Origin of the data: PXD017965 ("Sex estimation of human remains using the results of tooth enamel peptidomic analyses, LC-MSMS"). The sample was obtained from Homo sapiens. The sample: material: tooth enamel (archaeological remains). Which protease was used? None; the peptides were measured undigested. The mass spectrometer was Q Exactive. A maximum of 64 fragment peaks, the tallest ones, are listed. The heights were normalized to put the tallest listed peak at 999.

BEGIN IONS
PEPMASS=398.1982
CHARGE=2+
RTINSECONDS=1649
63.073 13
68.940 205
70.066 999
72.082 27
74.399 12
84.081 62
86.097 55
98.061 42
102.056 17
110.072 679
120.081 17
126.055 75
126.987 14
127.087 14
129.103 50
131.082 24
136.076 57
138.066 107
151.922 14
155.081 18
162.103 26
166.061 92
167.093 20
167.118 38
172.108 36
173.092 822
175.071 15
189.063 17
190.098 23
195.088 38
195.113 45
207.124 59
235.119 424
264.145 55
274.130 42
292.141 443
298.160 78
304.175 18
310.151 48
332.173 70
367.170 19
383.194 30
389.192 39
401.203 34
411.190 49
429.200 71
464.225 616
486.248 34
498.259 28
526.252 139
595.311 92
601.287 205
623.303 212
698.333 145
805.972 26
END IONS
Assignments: 70.07: Imm-P, 110.07: Imm-H, 155.08: y2-18, 167.09: int GH-28, 167.12: a2, 173.09: y2, 195.09: int GH, 195.11: b2, 207.12: int PH-28, 235.12: int PH, 292.14: y3-18, 304.18: a3, 310.15: y3, 332.17: b3, 367.17: y4, 389.19: p-18^2, 429.20: int HPGH, 464.23: y5, 486.25: b5, 526.25: int PHPGH, 595.31: a6, 601.29: y6, 623.30: b6, 698.33: y7
Best hit: PPHPGHPG (almost certain, 99%)
Modifications: none
Molecular formula: C36H50N12O9
Backbone bonds with an ion: 6 of 7
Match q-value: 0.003
Order not shown by the fragments: P7-G8